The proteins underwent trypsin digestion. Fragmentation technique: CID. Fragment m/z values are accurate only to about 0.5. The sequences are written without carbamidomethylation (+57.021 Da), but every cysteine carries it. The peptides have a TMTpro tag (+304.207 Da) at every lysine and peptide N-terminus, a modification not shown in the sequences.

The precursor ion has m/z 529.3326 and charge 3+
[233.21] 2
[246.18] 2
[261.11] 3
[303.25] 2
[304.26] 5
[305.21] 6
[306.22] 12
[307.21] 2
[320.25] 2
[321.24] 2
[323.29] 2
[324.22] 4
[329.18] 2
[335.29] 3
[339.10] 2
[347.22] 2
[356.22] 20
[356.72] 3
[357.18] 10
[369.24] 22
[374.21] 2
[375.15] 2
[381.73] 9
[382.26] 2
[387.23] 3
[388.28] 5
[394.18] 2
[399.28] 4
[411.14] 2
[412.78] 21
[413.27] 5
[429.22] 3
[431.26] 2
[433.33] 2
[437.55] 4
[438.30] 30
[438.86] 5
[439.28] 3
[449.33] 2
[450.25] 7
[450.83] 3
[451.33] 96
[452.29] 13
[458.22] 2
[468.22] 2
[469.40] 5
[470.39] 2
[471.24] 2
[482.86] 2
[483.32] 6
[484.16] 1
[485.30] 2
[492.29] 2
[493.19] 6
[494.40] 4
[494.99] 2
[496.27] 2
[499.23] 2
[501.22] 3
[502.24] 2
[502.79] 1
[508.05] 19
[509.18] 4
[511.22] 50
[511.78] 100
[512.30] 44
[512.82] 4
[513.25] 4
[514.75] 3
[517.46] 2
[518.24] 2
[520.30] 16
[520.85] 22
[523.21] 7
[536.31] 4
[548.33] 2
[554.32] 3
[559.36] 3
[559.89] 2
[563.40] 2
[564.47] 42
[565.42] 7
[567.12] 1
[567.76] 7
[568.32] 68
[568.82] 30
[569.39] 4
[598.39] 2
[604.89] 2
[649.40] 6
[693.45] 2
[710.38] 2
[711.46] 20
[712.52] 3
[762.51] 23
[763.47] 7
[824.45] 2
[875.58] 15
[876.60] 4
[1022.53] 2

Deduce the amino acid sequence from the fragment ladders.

The precursor, m/z 529.3326 with charge state 3+, has neutral mass 1584.976 Da.

y series, read from the C-terminus, beginning at water plus a proton (19.018):
y1 451.33: +432.31 = K(+304.21)
y2 564.47: +113.14 = L/I
y3 711.46: +146.99 = a mass that would fit F, or M(+15.99)
Last y ion to whole peptide (MH+): 874.52 = a gap, left open

Start at 1.007 (a proton) and follow the b series from the N-terminus:
b ion 536.31: +535.30 = a gap that could be A + C(+57.02), after taking off the terminal +304.21
b ion 649.40: +113.09 = L/I
b ion 762.51: +113.11 = L/I
b ion 875.58: +113.07 = L/I
b ion 1022.53: +146.95 = a mass that would fit F, or M(+15.99)
From the final b ion to the full peptide (MH+, water subtracted): 545.44 = a gap that could be K(+304.21) + L/I

Partial sequence: [535.30 Da]LLL[146.95 Da]LK. I and L are not distinguished.

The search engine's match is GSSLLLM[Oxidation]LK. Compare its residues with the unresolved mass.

- [TMTpro]-GSS: calculated 535.293, observed 535.30
- M[Oxidation]: calculated 147.035, observed 146.95
The peptide's calculated mass is 1584.977 Da.

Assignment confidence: 99%
Peak identities: {"356.22": "y3²⁺", "381.73": "b5²⁺", "412.78": "y4²⁺", "433.33": "y1-H2O", "438.30": "b6²⁺", "451.33": "y1", "452.29": "y1 13C", "469.40": "y5²⁺", "511.78": "b7²⁺", "536.31": "b3", "564.47": "y2", "565.42": "y2 13C", "568.32": "b8²⁺", "649.40": "b4", "711.46": "y3", "712.52": "y3 13C", "762.51": "b5", "763.47": "b5 13C", "875.58": "b6", "876.60": "b6 13C", "1022.53": "b7"}